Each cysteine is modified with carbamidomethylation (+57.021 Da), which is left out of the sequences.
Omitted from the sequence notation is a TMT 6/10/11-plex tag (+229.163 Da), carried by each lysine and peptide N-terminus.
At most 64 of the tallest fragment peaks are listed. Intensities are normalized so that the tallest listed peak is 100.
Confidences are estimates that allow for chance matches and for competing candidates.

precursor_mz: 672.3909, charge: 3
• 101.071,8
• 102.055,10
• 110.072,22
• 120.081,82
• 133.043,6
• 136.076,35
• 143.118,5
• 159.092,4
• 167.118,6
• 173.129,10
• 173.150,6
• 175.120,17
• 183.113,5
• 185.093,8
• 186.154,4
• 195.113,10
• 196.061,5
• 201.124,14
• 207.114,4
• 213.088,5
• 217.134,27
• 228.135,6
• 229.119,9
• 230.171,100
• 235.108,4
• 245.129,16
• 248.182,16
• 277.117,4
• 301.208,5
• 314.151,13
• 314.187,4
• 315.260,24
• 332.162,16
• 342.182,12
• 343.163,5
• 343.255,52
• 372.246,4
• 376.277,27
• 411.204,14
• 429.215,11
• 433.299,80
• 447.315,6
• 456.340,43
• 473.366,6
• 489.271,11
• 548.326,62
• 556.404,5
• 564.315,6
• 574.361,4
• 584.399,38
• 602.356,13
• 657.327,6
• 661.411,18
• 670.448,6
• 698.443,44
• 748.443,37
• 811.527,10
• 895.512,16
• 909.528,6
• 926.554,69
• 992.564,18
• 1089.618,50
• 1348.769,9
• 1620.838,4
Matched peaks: {"y1": 376.277, "y2": 433.299, "y3": 548.326, "y4": 661.411, "y5": 748.443, "y6": 895.512, "y7": 992.564, "y8": 1089.618, "b1": 343.255, "b2": 456.340, "b3": 584.399, "b4": 698.443, "b5": 811.527, "b6": 926.554, "b6-NH3": 909.528, "a1": 315.260, "a3": 556.404, "a4": 670.448, "int PP-CO": 167.118, "int SI-CO": 173.129, "int SI-H2O": 183.113, "int DP-CO": 185.093, "int PP": 195.113, "int SI": 201.124, "int FS-CO": 207.114, "int DP": 213.088, "int PF-CO": 217.134, "int NL": 228.135, "int LD": 229.119, "int FS": 235.108, "int PF": 245.129, "int PFS-H2O": 314.151, "int PFS": 332.162, "int PPF": 342.182, "int NLD": 343.163, "int PPFS": 429.215, "int PPFSID": 657.327, "imm(Q)": 101.071, "imm(F)": 120.081, "intact tag": 230.171}
ID: ILQNLDPPFSIDGK (0.99)
PTMs: only the fixed ones
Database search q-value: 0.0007
Taxon: Homo sapiens
Order not fixed by the main ion series: none

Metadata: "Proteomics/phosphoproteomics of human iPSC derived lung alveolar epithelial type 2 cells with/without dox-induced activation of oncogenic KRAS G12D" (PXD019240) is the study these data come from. Sample from Homo sapiens. Experimental condition: strain: iPSC line with NKX2-1 GFP and SFTPC tdTomato reporters; material: iPSC-derived alveolar epithelial type 2 cells; genotype: doxycycline-inducible KRAS G12D in AAVS1; extract: whole proteome; tmt mix: doxycycline vs vehicle. Peptides were generated by digestion with trypsin. Instrument: Q Exactive HF-X. Peaks come from MaxQuant's processed lists, in which most multiply charged fragments are given as 1+.